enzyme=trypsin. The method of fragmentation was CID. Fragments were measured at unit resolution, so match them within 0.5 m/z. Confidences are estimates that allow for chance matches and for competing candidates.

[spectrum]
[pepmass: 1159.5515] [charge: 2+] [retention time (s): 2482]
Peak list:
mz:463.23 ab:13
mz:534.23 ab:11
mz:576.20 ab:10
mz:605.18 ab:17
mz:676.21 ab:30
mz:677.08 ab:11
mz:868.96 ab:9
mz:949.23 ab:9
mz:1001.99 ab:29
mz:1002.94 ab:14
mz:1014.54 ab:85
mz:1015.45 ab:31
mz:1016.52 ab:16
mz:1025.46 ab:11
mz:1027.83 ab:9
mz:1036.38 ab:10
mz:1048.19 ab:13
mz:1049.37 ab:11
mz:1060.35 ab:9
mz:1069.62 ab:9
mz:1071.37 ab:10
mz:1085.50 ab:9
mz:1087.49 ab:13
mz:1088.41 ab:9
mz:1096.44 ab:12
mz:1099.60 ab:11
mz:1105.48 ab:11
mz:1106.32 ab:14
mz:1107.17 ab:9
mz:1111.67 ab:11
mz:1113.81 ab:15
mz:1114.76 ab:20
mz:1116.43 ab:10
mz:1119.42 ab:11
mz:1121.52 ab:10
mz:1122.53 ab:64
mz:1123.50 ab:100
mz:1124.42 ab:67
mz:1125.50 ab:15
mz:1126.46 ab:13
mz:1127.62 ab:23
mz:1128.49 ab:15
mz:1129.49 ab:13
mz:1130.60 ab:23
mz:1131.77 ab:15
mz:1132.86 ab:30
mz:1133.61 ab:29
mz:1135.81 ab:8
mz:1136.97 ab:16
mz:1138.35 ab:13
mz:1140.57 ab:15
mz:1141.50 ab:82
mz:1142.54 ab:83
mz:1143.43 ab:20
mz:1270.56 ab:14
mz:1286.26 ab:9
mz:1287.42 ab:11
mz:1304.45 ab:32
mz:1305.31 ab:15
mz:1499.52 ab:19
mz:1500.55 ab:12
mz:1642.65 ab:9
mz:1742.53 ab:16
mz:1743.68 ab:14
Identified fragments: 1014.54 is y11, 1142.54 is y12, 1304.45 is b13, 1015.45 is y11 M+1, 676.21 is y8, 1143.43 is y12 M+1, 1499.52 is y16, 605.18 is y7, 1742.53 is y19, 1305.31 is b13 M+1, 1270.56 is y13, 1743.68 is y19 M+1, 463.23 is y5, 1048.19 is b11, 1500.55 is y16 M+1, 1287.42 is b13-NH3, 534.23 is y6, 677.08 is y8 M+1, 1036.38 is y22^2, 576.20 is b5, 1286.26 is b13-H2O, 1642.65 is b16
Best hit: M[+15.9949]VSIEGGEGGDQQPQIAAAATSGK (prob. 90%)
PTMs: oxidation on M1
Elemental formula: C94H156N28O38S
Mass error: +1.2 ppm
Explained intensity: 36%
Cleavages seen: 10 of 23
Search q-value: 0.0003
Neutral mass: 2317.088 Da